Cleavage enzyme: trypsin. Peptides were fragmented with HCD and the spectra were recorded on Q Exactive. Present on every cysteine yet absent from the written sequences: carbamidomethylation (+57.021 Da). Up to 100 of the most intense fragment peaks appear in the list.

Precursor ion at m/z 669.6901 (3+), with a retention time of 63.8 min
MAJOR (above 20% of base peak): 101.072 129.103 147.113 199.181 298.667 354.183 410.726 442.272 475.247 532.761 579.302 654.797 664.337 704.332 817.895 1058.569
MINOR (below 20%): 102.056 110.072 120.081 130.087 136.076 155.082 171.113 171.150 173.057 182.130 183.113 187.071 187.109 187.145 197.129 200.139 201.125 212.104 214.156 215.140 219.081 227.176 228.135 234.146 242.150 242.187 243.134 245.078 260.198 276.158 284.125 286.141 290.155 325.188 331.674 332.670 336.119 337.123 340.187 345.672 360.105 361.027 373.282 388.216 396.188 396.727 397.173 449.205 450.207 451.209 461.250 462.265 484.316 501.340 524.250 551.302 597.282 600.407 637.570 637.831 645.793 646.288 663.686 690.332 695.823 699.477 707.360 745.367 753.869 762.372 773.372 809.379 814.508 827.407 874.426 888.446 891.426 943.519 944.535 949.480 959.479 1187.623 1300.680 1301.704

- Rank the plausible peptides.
  VGREHQLEDEDVVQIIK
Certainty: almost certain
Runners-up: nothing close

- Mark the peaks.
  147.113 → y1
260.198 → y2
373.282 → y3
187.145 → y3²⁺
501.340 → y4
600.407 → y5
699.477 → y6
814.508 → y7
1058.569 → y9
1187.623 → y10
579.302 → b5
290.155 → b5²⁺
707.360 → b6
354.183 → b6²⁺
410.726 → b7²⁺
949.480 → b8
475.247 → b8²⁺
532.761 → b9²⁺
597.282 → b10²⁺
654.797 → b11²⁺
704.332 → b12²⁺
753.869 → b13²⁺
817.895 → b14²⁺
130.087 → y1-NH3
242.187 → y2-H2O
484.316 → y4-NH3
690.332 → b6-NH3
345.672 → b6-NH3²⁺
524.250 → b9-NH3²⁺
645.793 → b11-H2O²⁺
646.288 → b11-NH3²⁺
695.823 → b12-NH3²⁺
809.379 → b14-NH3²⁺
129.103 → a2
663.686 → precursor-H2O³⁺
199.181 → internal II-CO
200.139 → internal VQ-CO
214.156 → internal QL-CO
215.140 → internal LE-CO
227.176 → internal II
228.135 → internal VQ
242.150 → internal QL
243.134 → internal LE
245.078 → internal ED
360.105 → internal DED
101.072 → imm(Q)
102.056 → imm(E)
110.072 → imm(H)

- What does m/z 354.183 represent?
  m/z 354.183 is due to b6²⁺, that is, the first 6 residues (VGREHQ), charge 2+.

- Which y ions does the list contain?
  y1, y2, y3, y4, y5, y6, y7, y9 and y10.

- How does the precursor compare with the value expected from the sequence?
  Calculation gives m/z 669.6884, hence an error of +2.6 ppm.

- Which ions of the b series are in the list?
  b5, b6, b7, b8, b9, b10, b11, b12, b13 and b14.